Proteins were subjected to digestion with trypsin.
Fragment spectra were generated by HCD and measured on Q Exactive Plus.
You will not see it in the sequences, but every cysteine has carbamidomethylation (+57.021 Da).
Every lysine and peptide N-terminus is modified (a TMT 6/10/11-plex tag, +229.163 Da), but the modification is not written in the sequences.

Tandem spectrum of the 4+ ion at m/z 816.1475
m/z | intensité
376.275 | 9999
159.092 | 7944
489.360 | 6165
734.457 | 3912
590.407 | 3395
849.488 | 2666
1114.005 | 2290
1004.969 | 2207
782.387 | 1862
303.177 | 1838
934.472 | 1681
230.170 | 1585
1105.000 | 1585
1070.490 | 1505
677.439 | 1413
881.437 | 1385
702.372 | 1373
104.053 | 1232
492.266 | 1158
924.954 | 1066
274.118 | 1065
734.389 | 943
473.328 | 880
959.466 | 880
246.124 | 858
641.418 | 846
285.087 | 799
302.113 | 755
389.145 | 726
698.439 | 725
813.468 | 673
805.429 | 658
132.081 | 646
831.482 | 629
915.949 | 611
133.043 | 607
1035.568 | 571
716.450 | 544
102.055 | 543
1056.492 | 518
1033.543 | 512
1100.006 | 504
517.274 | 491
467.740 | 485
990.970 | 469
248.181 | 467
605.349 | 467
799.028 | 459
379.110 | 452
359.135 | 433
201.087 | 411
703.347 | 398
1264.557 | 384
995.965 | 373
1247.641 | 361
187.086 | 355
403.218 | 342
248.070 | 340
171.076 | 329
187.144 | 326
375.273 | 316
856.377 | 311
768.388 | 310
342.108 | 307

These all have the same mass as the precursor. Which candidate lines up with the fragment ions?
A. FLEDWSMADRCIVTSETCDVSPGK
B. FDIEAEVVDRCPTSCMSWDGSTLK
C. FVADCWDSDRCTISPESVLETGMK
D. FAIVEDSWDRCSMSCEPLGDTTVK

B. The b and y ion matches total 4 for A, 22 for B, 1 for C and 3 for D.

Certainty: confident
Assignments: {"102.055": "Imm-E", "104.053": "Imm-M", "133.043": "Imm-C(cam)", "159.092": "Imm-W", "201.087": "int EA", "230.170": "cleaved tag", "246.124": "int SW-CO", "248.070": "int SC", "274.118": "int SW", "302.113": "int WD", "359.135": "int WDG", "376.275": "y1", "379.110": "int SCM", "389.145": "int SWD", "489.360": "y2", "492.266": "b2", "590.407": "y3", "605.349": "b3", "677.439": "y4", "702.372": "b10^2+", "716.450": "y5-H2O", "734.389": "b4", "734.457": "y5", "782.387": "b11^2+", "805.429": "b5", "831.482": "y6-H2O", "849.488": "y6", "881.437": "b13^2+", "915.949": "b14-H2O^2+", "924.954": "b14^2+", "934.472": "b6", "995.965": "b15-H2O^2+", "1004.969": "b15^2+", "1033.543": "b7", "1035.568": "y7", "1070.490": "b16^2+", "1105.000": "b17-H2O^2+", "1114.005": "b17^2+", "1247.641": "b9", "1264.557": "b19^2+"}